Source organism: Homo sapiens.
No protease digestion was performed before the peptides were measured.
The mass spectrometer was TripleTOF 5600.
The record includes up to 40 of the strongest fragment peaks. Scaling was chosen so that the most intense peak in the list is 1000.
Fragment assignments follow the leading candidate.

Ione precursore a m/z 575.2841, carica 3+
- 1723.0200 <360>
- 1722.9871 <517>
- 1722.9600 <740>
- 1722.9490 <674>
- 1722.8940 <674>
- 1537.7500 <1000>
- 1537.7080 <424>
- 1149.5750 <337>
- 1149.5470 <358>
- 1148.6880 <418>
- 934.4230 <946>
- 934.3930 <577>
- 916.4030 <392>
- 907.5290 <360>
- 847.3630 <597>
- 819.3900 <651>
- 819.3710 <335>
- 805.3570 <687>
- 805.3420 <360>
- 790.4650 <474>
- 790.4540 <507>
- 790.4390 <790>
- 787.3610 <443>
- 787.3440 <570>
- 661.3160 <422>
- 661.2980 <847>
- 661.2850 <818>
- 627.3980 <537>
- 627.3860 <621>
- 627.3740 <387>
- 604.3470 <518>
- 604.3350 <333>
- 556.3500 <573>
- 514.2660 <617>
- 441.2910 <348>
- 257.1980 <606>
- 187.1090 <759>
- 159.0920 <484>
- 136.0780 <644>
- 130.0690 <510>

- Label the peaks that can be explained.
  187.1090 y2 +PA; 556.3500 y6; 627.3860 y7 +A; 790.4390 y8 +Y; 514.2660 b4; 661.2980 b5 +M[Oxidation]; 847.3630 b6 +W; 934.4230 b7 +S; 1537.7500 b13; 661.3160 y12-H2O^2; 916.4030 b7-H2O; 819.3900 a6; 136.0780 imm. Y; 159.0920 imm. W

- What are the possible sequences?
  1. DRIEM[Oxidation]WSYAAKVAPA - 99%